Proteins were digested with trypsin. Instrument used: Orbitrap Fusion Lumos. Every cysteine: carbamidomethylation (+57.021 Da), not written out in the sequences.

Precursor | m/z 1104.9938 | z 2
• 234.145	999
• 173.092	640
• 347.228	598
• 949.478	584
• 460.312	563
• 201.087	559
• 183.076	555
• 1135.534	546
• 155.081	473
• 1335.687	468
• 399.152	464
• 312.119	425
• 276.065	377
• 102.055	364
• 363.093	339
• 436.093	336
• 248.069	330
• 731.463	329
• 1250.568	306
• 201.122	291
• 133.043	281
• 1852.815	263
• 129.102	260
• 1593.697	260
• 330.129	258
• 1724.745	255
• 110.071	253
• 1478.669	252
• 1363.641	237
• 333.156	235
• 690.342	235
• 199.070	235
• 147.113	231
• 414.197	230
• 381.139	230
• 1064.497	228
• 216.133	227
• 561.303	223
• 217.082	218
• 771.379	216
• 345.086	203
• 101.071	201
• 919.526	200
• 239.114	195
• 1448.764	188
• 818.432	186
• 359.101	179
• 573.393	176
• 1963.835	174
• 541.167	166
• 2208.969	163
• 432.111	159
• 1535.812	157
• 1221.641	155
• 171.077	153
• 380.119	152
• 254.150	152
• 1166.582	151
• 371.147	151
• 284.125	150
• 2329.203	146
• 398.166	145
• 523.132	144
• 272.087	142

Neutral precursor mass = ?
M = (m/z − 1.00728) × 2 = 2207.973 Da.

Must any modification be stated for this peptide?
No modifications to list.

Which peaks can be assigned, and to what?
y5 = 561.303, y6 +E = 690.342, y7 +K = 818.432, y8 +M = 949.478, y9 +D = 1064.497, y10 +A = 1135.534, y11 +D = 1250.568, y12 +L = 1363.641, y13 +D = 1478.669, y14 +D = 1593.697, y15 +M = 1724.745, y17 +GA = 1852.815, b4 = 414.197, y18-NH3 = 1963.835, a2 = 201.122, parent = 2208.969, int(EAE-H2O) = 312.119, int(EAE) = 330.129, imm. Q = 101.071, imm. E = 102.055

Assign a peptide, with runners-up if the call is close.
DLQGAMDDLDADMKEAESVR (high)

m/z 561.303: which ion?
The identity of the m/z 561.303 peak is y5: the last 5 residues (AESVR), charge 1+.

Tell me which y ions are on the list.
y5, y6, y7, y8, y9, y10, y11, y12, y13, y14, y15 and y17.

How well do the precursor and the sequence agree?
Compared with the calculated m/z (1104.9910), the error amounts to +2.5 ppm.